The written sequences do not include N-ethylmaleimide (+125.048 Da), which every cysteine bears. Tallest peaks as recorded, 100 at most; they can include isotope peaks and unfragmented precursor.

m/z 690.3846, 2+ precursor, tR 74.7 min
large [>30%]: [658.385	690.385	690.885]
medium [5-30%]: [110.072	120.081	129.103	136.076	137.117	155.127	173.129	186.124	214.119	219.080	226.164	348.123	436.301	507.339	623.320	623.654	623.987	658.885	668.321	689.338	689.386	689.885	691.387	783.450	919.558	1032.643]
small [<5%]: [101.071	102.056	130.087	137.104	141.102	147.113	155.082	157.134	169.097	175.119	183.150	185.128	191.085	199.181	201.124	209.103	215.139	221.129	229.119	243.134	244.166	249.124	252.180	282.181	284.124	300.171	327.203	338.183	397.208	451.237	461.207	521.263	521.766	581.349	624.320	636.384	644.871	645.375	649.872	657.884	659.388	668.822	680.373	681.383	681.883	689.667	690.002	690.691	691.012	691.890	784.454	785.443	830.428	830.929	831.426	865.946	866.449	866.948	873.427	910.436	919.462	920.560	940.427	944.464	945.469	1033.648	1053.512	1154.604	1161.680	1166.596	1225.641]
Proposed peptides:
#1 M(+15.99)AELK(+8.01)FEAPLAK(+8.01) (confident)
Modifications: oxidation on M1, a heavy SILAC label on K5 and a heavy SILAC label on K12
Chemical formula: C50[13C]12H102N10[15N]4O18S
Monoisotopic mass: 1378.7501 Da
Bonds covered: 10 of 11
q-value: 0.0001
From protein: LD08195p (Unc-76, Q9W525)
Position in protein: 8-19
Protein's organism: Drosophila melanogaster
Precursor neutral mass: 1378.755 Da
Order not shown by the fragments: M1-A2
Labelled peaks: 690.385 prec++, 690.885 prec++ 13C, 658.385 prec-CH4SO++, 691.387 prec++ 13C2, 658.885 prec-CH4SO++ 13C, 137.117 y1-H2O+, 155.127 y1+, 348.123 b3+, 219.080 b2+, 226.164 y2+, 783.450 y7+, 436.301 y4+, 919.558 y8+, 120.081 F immonium, 507.339 y5+, 1032.643 y9+, 521.263 b9++, 944.464 b8+, 461.207 b4+, 191.085 a2+, 659.388 prec-CH4SO++ 13C2, 784.454 y7+ 13C, 284.124 b3-CH4SO+, 873.427 b7+, 691.890 prec++ 13C3, 636.384 y6+, 681.383 prec-H2O++, 102.056 E immonium, 1154.604 b10+, 1161.680 y10+, 155.082 b2-CH4SO+, 920.560 y8+ 13C, 681.883 prec-H2O++ 13C, 1225.641 b11+, 1033.648 y9+ 13C, 397.208 b4-CH4SO+, 282.181 int. APL, 945.469 b8+ 13C, 581.349 y10++, 521.766 b9++ 13C

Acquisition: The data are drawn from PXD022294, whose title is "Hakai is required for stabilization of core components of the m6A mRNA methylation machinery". The analysed material came from Drosophila melanogaster. Recorded for this sample: strain: S2R+; material: cells; silac mix: Hakai knockdown (heavy) vs lacZ control knockdown (light), forward. Digestion enzyme: trypsin. Precursors were fragmented using HCD; instrument: Q Exactive Plus.